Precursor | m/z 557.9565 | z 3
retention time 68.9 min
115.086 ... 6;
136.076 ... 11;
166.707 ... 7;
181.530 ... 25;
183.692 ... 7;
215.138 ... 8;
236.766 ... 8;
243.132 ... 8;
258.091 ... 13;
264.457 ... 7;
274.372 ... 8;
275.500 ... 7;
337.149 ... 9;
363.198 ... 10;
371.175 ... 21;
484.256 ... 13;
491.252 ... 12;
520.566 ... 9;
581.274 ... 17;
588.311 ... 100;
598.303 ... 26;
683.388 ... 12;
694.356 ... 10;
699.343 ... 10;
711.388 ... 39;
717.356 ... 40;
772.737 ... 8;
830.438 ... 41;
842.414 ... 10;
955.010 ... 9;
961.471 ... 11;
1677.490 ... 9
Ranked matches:
1. PC[+57.0215]LLNIMIEPQSTR - high
Error: -0.4 ppm
Bonds covered: 10 of 13
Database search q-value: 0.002
Protein match: 2-hydroxyacyl-CoA lyase 1 (Hacl1, Q9QXE0)
Residues: 555-568
Taxon: Mus musculus
Order taken from the database: P1-C2, S12-R14
Peaks accounted for: 215.138 (internal IE-CO), 243.132 (internal IE), 258.091 (b2), 363.198 (y3), 371.175 (b3), 484.256 (b4), 491.252 (y4), 581.274 (b5-NH3), 588.311 (y5), 598.303 (b5), 683.388 (a6), 694.356 (b6-NH3), 699.343 (y6-H2O), 711.388 (b6), 717.356 (y6), 830.438 (y7), 842.414 (b7), 961.471 (y8)

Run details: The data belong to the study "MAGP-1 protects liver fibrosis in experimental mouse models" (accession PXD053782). organism=Mus musculus. Recorded for this sample: material: liver extracellular matrix scaffold; genotype: wild type (Mfap2+/+ littermate); treatment: carbon tetrachloride (CCl4) injection; time: 8 weeks of CCl4; extract: decellularized insoluble matrix, in-solution digest. Enzymatic digestion was performed using trypsin. How were the spectra acquired? On LTQ Orbitrap Elite, using HCD.